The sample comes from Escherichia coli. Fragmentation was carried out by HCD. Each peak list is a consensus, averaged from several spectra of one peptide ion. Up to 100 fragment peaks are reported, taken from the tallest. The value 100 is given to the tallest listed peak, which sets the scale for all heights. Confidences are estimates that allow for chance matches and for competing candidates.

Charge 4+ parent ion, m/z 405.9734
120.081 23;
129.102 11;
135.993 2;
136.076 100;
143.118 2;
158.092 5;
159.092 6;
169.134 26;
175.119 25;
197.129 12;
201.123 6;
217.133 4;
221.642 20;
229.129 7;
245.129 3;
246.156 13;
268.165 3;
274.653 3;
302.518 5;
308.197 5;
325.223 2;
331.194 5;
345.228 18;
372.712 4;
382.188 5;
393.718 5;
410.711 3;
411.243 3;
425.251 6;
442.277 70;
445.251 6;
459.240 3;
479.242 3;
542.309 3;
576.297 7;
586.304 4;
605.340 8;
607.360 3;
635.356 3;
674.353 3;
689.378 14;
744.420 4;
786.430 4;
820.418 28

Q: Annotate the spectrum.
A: 175.119 -> y1 +R | 246.156 -> y2 +A | 345.228 -> y3 +V | 442.277 -> y4 +P | 221.642 -> y4^2 | 605.340 -> y5 +Y | 245.129 -> b2 +FP | 382.188 -> b3 +H | 479.242 -> b4 +P | 576.297 -> b5 +P | 689.378 -> b6 +L | 820.418 -> b7 +M | 410.711 -> b7^2 | 459.240 -> b8^2 +P | 158.092 -> y1-17 | 229.129 -> y2-17 | 425.251 -> y4-17 | 217.133 -> a2 | 169.134 -> internal PV-28 | 197.129 -> internal PV | 268.165 -> internal PVA | 308.197 -> internal PPL | 445.251 -> internal HPPL | 542.309 -> internal PHPPL | 635.356 -> internal PPLMPV | 120.081 -> imm F | 136.076 -> imm Y

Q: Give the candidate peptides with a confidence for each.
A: FPHPPLMPVYPVAR [firm, 99%]

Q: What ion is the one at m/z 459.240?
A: At m/z 459.240: b8^2, corresponding to the first 8 residues (FPHPPLMP), charge 2+.

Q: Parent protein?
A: Stringent starvation protein A (sspA, P0ACA3), residues 83 to 96.